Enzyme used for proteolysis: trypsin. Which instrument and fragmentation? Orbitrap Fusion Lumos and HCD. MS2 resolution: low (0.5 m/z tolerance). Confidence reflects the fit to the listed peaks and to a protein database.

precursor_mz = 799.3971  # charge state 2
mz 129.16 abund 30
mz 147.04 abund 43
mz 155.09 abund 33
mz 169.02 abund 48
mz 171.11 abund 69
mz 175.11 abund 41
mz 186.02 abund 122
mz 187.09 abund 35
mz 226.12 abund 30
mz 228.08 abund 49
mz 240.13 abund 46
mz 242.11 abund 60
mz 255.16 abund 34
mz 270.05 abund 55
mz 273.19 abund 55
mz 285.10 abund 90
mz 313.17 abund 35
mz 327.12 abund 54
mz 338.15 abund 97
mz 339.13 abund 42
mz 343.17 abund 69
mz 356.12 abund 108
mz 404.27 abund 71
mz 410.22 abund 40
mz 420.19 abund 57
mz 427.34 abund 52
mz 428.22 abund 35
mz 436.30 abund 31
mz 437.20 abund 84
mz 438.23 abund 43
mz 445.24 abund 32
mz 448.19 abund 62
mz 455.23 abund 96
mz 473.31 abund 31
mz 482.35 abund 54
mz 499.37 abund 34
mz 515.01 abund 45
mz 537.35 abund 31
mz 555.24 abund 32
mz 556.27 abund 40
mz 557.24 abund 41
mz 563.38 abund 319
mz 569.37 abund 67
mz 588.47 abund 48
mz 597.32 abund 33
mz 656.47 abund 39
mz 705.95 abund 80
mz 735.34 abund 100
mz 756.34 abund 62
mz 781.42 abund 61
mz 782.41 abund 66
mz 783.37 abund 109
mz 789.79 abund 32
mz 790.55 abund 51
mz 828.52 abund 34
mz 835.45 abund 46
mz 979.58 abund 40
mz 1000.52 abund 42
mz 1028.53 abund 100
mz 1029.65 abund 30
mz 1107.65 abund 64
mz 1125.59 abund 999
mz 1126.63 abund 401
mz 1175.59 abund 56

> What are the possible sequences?
1. GQSTVPPCTASPEPVK [near certain]

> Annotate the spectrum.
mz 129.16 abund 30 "y1-18"
mz 147.04 abund 43 "y1"
mz 155.09 abund 33 "n/a"
mz 169.02 abund 48 "b2-17"
mz 171.11 abund 69 "n/a"
mz 175.11 abund 41 "n/a"
mz 186.02 abund 122 "b2"
mz 187.09 abund 35 "n/a"
mz 226.12 abund 30 "n/a"
mz 228.08 abund 49 "n/a"
mz 240.13 abund 46 "n/a"
mz 242.11 abund 60 "n/a"
mz 255.16 abund 34 "b3-18"
mz 270.05 abund 55 "n/a"
mz 273.19 abund 55 "b3"
mz 285.10 abund 90 "n/a"
mz 313.17 abund 35 "n/a"
mz 327.12 abund 54 "n/a"
mz 338.15 abund 97 "n/a"
mz 339.13 abund 42 "n/a"
mz 343.17 abund 69 "y3"
mz 356.12 abund 108 "b4-18"
mz 404.27 abund 71 "n/a"
mz 410.22 abund 40 "n/a"
mz 420.19 abund 57 "n/a"
mz 427.34 abund 52 "n/a"
mz 428.22 abund 35 "n/a"
mz 436.30 abund 31 "n/a"
mz 437.20 abund 84 "n/a"
mz 438.23 abund 43 "n/a"
mz 445.24 abund 32 "a5"
mz 448.19 abund 62 "n/a"
mz 455.23 abund 96 "b5-18 or y4-17"
mz 473.31 abund 31 "b5"
mz 482.35 abund 54 "n/a"
mz 499.37 abund 34 "n/a"
mz 515.01 abund 45 "n/a"
mz 537.35 abund 31 "n/a"
mz 555.24 abund 32 "n/a"
mz 556.27 abund 40 "n/a"
mz 557.24 abund 41 "n/a"
mz 563.38 abund 319 "y11(2+)"
mz 569.37 abund 67 "y5"
mz 588.47 abund 48 "n/a"
mz 597.32 abund 33 "n/a"
mz 656.47 abund 39 "y6"
mz 705.95 abund 80 "n/a"
mz 735.34 abund 100 "n/a"
mz 756.34 abund 62 "n/a"
mz 781.42 abund 61 "n/a"
mz 782.41 abund 66 "n/a"
mz 783.37 abund 109 "n/a"
mz 789.79 abund 32 "n/a"
mz 790.55 abund 51 "n/a"
mz 828.52 abund 34 "y8"
mz 835.45 abund 46 "n/a"
mz 979.58 abund 40 "n/a"
mz 1000.52 abund 42 "n/a"
mz 1028.53 abund 100 "y10"
mz 1029.65 abund 30 "n/a"
mz 1107.65 abund 64 "y11-18"
mz 1125.59 abund 999 "y11"
mz 1126.63 abund 401 "n/a"
mz 1175.59 abund 56 "n/a"